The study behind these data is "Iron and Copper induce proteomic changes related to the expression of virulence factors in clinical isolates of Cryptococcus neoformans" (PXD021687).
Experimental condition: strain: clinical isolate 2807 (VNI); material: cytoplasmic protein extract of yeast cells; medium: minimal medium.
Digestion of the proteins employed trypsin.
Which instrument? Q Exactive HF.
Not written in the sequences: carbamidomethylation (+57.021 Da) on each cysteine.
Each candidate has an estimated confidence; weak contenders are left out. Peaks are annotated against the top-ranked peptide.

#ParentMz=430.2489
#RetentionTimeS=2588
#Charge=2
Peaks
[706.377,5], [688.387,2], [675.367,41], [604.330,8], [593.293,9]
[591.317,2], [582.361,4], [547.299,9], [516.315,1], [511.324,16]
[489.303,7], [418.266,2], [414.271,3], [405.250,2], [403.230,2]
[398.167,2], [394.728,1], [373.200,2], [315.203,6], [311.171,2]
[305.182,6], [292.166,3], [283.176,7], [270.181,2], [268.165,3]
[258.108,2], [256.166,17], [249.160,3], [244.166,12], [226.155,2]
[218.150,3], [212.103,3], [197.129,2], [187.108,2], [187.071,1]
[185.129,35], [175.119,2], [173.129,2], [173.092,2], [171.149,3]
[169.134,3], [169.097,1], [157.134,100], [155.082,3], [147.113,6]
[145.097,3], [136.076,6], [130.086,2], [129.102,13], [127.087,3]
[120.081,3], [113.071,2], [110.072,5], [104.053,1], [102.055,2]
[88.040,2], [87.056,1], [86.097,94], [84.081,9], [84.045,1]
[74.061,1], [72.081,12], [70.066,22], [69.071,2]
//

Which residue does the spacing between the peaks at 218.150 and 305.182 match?
Taking the difference yields 87.032, in agreement with serine (S), residue mass 87.032.

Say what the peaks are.
y1 147.113
y2 218.150
y3 305.182
y4 418.266
y5 489.303
y6 604.330
y7 675.367
y8(2+) 394.728
b2 185.129
b3 256.166
y1-18 129.102
y1-17 130.086
a2 157.134
internal-AD 187.071
internal-ADA 258.108
immonium K-17 84.081
immonium L/I 86.097
immonium D 88.040

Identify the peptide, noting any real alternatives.
AIADALSAK
Estimated confidence: 99%
Looks chimeric with: KTYEALAPVAPK, 3+, precursor 429.91. Ions: y2 244.166, y3 315.203, y4 414.271, y5 511.324, y6 582.361, b5 593.293, b6 706.377